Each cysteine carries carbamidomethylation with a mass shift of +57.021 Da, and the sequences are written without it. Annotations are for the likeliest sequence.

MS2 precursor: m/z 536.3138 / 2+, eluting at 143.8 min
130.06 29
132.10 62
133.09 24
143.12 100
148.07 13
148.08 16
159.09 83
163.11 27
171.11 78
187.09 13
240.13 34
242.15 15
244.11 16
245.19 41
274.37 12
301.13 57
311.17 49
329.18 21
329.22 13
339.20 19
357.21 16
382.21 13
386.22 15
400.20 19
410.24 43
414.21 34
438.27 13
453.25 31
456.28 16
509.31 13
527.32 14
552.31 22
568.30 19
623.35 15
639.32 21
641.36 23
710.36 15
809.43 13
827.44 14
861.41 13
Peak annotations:
  132.10 y1
  245.19 y2
  171.11 b2
  242.15 b3
  329.18 b4
  527.32 b6
  641.36 b8
  827.44 b9
  311.17 b4-H2O
  410.24 b5-H2O
  509.31 b6-H2O
  623.35 b8-H2O
  809.43 b9-H2O
  143.12 a2
  244.11 internal-GW
  301.13 internal-GGW
  357.21 internal-VASV
  400.20 internal-VGGW
  414.21 internal-GGWL
  159.09 imm. W
Suggested sequence: AVASVVGGWLL, almost certain
Modifications: none | Elemental formula: C51H82N12O13 | Error: +0.6 ppm | Share of listed intensity explained: 66% | Protein match: Dynein axonemal assembly factor 5 (DNAAF5, Q86Y56) | Residues: 264-274 | Taxon: Homo sapiens

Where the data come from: The sample material stems from Homo sapiens. Conditions of this sample: strain: HEK293T; material: cells; genotype: 3x-FLAG-viperin overexpression; treatment: anti-FLAG pull-down; extract: anti-FLAG immunoprecipitation. The sample was digested using trypsin. Run on Orbitrap Fusion, fragmented with HCD.